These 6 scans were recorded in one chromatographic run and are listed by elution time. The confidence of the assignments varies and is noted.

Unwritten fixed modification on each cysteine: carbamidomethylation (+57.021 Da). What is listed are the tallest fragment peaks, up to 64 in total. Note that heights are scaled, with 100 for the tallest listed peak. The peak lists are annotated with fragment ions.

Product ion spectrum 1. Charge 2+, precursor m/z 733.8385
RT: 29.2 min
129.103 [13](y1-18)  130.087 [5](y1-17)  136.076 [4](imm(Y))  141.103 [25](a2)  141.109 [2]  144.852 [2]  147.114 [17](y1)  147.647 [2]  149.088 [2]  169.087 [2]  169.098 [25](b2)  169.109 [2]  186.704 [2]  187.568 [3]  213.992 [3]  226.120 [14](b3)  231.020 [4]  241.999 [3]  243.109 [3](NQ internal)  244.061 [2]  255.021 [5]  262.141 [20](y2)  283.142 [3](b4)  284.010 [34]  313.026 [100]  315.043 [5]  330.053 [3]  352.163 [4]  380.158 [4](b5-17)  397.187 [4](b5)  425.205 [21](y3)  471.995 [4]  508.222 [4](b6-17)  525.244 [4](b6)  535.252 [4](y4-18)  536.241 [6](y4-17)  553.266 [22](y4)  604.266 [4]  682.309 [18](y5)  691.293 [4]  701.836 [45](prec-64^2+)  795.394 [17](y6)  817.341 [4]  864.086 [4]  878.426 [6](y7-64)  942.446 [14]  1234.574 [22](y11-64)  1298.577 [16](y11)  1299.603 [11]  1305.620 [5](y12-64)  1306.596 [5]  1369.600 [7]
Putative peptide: PAGGNQM[+15.9949]LEQYDK
Reliability: 99%

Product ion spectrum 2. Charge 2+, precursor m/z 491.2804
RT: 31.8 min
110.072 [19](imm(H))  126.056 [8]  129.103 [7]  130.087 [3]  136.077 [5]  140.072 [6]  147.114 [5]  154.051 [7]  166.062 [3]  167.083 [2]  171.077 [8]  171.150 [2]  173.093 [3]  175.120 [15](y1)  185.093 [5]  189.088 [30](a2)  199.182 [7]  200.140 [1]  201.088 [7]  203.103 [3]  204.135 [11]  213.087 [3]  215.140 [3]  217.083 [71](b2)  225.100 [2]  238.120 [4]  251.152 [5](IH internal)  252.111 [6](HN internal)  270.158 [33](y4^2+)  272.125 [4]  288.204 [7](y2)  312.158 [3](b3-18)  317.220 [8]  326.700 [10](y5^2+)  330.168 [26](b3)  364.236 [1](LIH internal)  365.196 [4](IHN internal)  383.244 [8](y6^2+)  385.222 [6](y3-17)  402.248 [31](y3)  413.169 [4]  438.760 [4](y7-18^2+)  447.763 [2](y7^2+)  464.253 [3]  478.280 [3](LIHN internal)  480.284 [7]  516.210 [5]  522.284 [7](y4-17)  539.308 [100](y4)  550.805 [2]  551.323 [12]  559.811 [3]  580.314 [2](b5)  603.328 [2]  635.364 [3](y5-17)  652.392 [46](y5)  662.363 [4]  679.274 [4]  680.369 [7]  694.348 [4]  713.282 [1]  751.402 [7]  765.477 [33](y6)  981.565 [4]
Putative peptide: SELIHNLR
Reliability: 99%

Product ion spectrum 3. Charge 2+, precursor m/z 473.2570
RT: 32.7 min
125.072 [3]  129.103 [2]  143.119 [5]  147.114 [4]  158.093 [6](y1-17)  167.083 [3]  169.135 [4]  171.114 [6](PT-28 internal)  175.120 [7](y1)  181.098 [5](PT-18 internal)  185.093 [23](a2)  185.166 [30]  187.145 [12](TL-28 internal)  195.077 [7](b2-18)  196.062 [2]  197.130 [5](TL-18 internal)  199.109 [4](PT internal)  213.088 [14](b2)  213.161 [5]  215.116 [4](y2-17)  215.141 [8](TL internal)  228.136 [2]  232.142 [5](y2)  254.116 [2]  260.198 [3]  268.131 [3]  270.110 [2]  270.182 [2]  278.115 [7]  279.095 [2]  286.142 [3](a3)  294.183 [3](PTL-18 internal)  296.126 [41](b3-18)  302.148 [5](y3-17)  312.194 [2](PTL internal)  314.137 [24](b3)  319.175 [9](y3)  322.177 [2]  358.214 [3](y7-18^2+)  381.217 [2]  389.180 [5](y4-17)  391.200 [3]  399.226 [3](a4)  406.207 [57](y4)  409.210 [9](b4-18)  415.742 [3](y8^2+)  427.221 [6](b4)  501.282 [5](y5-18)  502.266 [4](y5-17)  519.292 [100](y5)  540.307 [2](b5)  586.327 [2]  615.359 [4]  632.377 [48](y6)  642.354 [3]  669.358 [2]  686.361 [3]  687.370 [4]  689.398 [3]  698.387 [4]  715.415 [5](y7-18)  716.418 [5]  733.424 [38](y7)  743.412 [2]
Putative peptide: DPTLLSSGR
Reliability: 99%

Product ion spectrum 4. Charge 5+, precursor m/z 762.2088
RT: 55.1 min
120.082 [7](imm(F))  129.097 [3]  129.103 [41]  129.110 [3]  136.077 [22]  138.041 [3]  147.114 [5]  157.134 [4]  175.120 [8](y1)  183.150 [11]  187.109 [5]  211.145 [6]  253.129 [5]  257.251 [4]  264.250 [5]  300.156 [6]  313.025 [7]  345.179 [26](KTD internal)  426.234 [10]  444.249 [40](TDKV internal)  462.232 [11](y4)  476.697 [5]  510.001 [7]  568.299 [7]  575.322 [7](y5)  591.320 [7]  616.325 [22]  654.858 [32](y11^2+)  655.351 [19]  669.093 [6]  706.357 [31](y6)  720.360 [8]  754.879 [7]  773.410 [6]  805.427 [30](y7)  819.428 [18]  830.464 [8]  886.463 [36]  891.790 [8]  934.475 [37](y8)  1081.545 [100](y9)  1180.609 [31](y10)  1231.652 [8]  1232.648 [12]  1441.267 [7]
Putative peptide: [+42.0106]-KSGGASHSELIHNLRKNGIIKTDKVFEVMLATDR
Reliability: 85%

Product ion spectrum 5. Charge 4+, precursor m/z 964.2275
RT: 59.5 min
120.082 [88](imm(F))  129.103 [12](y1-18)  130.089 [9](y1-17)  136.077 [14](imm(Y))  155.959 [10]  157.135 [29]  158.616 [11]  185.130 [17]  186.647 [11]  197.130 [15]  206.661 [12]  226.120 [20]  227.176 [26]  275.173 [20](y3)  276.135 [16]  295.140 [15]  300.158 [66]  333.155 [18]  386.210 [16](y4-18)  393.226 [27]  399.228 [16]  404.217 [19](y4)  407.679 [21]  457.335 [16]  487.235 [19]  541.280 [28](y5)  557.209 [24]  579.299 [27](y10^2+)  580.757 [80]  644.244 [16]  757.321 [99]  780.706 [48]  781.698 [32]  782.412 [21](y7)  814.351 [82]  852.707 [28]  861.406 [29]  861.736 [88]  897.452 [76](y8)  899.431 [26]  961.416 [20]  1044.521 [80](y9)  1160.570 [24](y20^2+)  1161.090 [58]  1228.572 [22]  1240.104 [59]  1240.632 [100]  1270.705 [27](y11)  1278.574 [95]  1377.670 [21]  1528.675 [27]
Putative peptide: MDSPQSIGFQATISAPHMHAYALELLFDQLHEGAK
Reliability: 60%

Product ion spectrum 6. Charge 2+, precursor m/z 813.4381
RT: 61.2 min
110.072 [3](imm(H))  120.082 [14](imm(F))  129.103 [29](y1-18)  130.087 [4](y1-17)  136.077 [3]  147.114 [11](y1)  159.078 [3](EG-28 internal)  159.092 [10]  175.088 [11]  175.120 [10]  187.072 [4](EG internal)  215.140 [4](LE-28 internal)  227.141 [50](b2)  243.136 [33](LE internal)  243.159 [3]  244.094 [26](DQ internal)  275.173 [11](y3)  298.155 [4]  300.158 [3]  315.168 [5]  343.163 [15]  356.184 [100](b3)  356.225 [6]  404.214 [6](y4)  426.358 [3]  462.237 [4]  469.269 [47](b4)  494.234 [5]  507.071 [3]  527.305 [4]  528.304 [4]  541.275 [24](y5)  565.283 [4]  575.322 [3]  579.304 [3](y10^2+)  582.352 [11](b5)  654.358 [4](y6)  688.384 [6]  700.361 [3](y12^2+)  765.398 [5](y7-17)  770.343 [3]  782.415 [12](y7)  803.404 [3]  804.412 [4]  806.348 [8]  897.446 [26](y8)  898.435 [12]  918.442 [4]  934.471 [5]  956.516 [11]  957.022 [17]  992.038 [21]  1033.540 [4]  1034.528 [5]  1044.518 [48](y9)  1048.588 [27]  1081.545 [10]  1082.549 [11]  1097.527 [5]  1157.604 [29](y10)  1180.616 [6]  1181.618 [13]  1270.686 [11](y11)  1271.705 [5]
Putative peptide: [+42.0106]-ALELLFDQLHEGAK
Reliability: 99%

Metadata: Species: Homo sapiens. Peptides were fragmented with HCD.